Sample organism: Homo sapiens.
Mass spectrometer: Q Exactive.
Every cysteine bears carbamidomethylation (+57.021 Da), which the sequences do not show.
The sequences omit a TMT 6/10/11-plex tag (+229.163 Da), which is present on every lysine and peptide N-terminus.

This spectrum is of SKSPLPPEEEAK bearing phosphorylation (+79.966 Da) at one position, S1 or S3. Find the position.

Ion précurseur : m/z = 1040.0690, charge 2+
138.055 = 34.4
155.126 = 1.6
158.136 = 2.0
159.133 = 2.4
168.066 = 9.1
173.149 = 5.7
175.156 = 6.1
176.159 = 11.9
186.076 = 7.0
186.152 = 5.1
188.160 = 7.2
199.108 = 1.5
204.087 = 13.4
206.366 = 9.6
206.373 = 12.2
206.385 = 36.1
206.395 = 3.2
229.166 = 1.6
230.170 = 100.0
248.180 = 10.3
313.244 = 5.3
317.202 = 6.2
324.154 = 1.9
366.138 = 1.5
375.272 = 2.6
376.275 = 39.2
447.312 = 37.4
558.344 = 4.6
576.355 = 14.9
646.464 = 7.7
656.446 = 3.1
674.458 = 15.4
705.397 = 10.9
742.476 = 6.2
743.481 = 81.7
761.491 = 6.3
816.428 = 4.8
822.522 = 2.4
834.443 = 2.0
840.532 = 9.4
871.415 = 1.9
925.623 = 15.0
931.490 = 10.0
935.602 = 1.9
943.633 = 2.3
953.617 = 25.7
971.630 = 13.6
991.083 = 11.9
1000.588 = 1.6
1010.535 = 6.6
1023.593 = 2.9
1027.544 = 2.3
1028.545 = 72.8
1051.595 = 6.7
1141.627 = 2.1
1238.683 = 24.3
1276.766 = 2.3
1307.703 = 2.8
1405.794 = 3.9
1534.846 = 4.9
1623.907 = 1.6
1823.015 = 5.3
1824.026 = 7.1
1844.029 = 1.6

Modification site S3, peptide SKS[Phospho]PLPPEEEAK. The observation of b1 at 317.202 and b2 at 674.458 is consistent with S3 and inconsistent with S1.

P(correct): 0.99
Annotation: 230.17 [cleaved tag], 317.20 [b1], 324.15 [internal PPE], 376.28 [y1], 447.31 [y2], 558.34 [y3-18], 576.36 [y3], 646.46 [a2], 656.45 [b2-18], 674.46 [b2], 705.40 [y4], 743.48 [b3-98], 816.43 [y5-18], 834.44 [y5], 840.53 [b4-98], 931.49 [y6], 953.62 [b5-98], 991.08 [prec-98^2], 1010.54 [y7-18], 1023.59 [a5], 1028.55 [y7], 1051.60 [b5], 1141.63 [y8], 1238.68 [y9], 1276.77 [b8-98], 1307.70 [y10-98], 1534.85 [b10-98]